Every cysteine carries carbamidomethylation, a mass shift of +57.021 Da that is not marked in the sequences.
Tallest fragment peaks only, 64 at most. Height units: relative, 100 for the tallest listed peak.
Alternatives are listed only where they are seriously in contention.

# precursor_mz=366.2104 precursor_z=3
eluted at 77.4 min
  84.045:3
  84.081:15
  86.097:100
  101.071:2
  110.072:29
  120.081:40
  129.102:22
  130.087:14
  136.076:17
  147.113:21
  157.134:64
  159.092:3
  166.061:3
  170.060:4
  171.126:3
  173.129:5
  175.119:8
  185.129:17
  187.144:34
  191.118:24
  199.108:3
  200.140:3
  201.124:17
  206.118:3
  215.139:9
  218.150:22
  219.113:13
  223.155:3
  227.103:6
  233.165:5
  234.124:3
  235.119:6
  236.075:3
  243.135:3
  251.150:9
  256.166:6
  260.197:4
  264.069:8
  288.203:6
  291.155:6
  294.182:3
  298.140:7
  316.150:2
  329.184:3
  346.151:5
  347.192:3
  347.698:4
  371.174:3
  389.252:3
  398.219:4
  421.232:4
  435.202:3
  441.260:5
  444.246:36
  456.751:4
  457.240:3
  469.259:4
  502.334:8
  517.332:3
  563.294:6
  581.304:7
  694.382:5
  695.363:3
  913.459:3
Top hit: ALAFLHPEAK
Conf.: 0.99
Bond coverage: 8 of 9 | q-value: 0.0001 | Species: Caenorhabditis elegans | Order not fixed by the main ion series: A1-L2
Fragment ions: 84.045 [imm(E-H2O)], 84.081 [imm(K-NH3)], 86.097 [imm(L/I)], 110.072 [imm(H)], 120.081 [imm(F)], 129.102 [y(1)-H2O+], 130.087 [y(1)-NH3+], 147.113 [y(1)+], 157.134 [a(2)+], 185.129 [b(2)+], 191.118 [AF-CO internal], 199.108 [PE-CO internal], 200.140 [y(2)-H2O+], 201.124 [y(2)-NH3+], 218.150 [y(2)+], 219.113 [AF internal], 223.155 [LH-CO internal], 227.103 [PE internal], 235.119 [HP internal], 251.150 [LH internal], 256.166 [b(3)+], 291.155 [y(5)++], 298.140 [PEA internal], 329.184 [y(3)-H2O+], 347.192 [y(3)+], 347.698 [y(6)++], 398.219 [FLH internal], 421.232 [y(7)++], 435.202 [HPEA internal], 444.246 [y(4)+], 456.751 [y(8)++], 469.259 [AFLH internal], 563.294 [y(5)-H2O+], 581.304 [y(5)+], 694.382 [y(6)+]

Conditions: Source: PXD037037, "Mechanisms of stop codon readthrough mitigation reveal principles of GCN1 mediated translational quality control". The study's record names Caenorhabditis elegans and Homo sapiens. Cleavage enzyme: trypsin. The instrument in this experiment was Q Exactive HF; ions were fragmented by HCD.